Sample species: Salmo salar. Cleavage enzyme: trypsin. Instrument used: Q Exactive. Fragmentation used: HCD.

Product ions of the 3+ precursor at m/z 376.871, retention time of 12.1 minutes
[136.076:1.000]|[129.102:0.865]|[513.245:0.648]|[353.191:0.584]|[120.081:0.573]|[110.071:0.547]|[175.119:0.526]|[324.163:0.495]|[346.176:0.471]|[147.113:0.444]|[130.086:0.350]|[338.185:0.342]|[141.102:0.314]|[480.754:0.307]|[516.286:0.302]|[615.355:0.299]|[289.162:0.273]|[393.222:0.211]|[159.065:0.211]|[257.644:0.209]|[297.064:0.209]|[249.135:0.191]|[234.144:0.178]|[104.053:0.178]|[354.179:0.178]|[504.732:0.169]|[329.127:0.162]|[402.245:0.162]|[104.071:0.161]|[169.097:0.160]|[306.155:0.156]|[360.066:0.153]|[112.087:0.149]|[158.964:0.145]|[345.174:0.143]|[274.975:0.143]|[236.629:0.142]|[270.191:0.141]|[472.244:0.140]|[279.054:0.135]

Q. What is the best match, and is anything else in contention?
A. APC[Carbamidomethyl]K[Carbamidomethyl]VNINR (strong)

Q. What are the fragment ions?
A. 112.087 is Imm-R-NH3; 141.102 is a2; 169.097 is b2; 175.119 is y1; 289.162 is y2; 329.127 is b3; 353.191 is y8^3+; 402.245 is y3; 472.244 is y7-NH3^2+; 480.754 is y7^2+; 516.286 is y4; 615.355 is y5